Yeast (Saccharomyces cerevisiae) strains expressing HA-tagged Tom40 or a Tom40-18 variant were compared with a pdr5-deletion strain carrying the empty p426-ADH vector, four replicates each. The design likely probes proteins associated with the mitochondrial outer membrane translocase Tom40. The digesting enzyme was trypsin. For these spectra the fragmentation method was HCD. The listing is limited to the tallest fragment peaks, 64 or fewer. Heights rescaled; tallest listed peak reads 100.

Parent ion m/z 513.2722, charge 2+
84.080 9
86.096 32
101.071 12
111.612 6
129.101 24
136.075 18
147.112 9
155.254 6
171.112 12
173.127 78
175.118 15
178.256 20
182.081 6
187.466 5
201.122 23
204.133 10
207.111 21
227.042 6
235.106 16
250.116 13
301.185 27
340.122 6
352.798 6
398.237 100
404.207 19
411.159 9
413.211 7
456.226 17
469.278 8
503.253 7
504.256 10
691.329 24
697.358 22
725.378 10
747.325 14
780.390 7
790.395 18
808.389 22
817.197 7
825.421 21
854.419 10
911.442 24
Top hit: SLQNNAPPGK
Confidence in the match: very strong, 99%
Modifications: none
Formula: C43H72N14O15
Explained intensity: 55%
Backbone bonds with an ion: 7 of 9
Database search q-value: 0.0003
Residues the ladder does not order: S1-L2
Annotated peaks: 398.237 = y4, 173.127 = a2, 86.096 = imm L/I, 301.185 = y3, 129.101 = y1-H2O, 201.122 = b2, 697.358 = y7, 808.389 = y8-NH3, 825.421 = y8, 101.071 = imm Q, 204.133 = y2, 147.112 = y1, 84.080 = imm K-NH3, 469.278 = y5, 413.211 = y8 2+